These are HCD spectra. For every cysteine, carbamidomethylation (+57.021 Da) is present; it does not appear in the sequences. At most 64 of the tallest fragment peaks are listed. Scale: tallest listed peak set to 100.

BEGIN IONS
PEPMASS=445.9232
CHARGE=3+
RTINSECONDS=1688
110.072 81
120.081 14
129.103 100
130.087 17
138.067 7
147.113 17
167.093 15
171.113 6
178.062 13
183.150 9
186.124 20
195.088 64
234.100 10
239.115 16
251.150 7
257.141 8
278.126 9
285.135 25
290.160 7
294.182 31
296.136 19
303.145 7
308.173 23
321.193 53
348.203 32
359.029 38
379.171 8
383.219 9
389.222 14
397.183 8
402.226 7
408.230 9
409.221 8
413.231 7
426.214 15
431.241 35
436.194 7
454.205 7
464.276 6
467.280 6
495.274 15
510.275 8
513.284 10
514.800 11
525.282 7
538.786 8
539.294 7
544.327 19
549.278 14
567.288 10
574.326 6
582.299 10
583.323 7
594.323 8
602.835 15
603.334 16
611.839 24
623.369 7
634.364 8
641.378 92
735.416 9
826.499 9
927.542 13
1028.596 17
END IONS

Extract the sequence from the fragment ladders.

The precursor appears at m/z 445.9232 with charge 3+; its neutral mass is 1334.748 Da.

Series: y; read from: C-terminus; start: water plus a proton (19.018):
y1 147.113: +128.095 = K
y2 294.182: +147.069 = F
y3 431.241: +137.059 = H
y4 544.327: +113.086 = L/I
y5 641.378: +97.051 = P
y7 826.499: +185.121 = a gap consistent with G + K
y8 927.542: +101.043 = T
y9 1028.596: +101.054 = T
From the last y ion up to MH+: 307.16 = an unassigned stretch

Beginning at a proton (1.007), read the b ions from the N-terminus:
b2 171.113: +170.106 = a gap consistent with A + V, or G + L/I
b3 308.173: +137.060 = H
b4 409.221: +101.048 = T
b6 567.288: +158.067 = a gap consistent with A + S, or G + T

Across the two ladders, b 567.288 to the complement of y 826.499: 57.02 = G
Across the two ladders, b 567.288 to the complement of y 641.378: 128.10 = K

Sequence with mass gaps: <170.106>HTTGKPLHFK. Leu and Ile weigh the same, so both are written L.

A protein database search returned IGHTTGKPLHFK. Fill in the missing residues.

The gap of 170.106 is IG, calculated 170.106.
Calculated mass 1334.746 Da; observed 1334.748 Da.

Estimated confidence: 0.99
Peak identities: y(1)-H2O = 129.103, y(5) = 641.378, imm. H = 110.072, internal-GH = 195.088, y(5)++ = 321.193, y(3) = 431.241, internal-PLH = 348.203, y(2) = 294.182, internal-HF = 285.135, y(11)++ = 611.839, b(3) = 308.173, internal-GK = 186.124, internal-GHT = 296.136, y(4) = 544.327, y(1) = 147.113, y(1)-NH3 = 130.087, y(9) = 1028.596, internal-HT = 239.115, y(11)-H2O++ 13C = 603.334, y(11)-H2O++ = 602.835, internal-PLHF = 495.274, internal-GH-CO = 167.093, y(10)+++ = 389.222, b(6)-H2O = 549.278, imm. F = 120.081, y(8) = 927.542, y(9)++ = 514.800, b(10)-NH3++ = 513.284, b(6) = 567.288, y(7) = 826.499, internal-GHT-H2O = 278.126, y(11)+++ = 408.230, internal-HF-CO = 257.141, internal-GHTT = 397.183, b(4) = 409.221, internal-LH = 251.150, y(10)++ = 583.323, b(3)-H2O = 290.160, y(3)-H2O = 413.231, a(6) = 539.294, y(10)-H2O++ = 574.326, y(8)++ = 464.276, b(2) = 171.113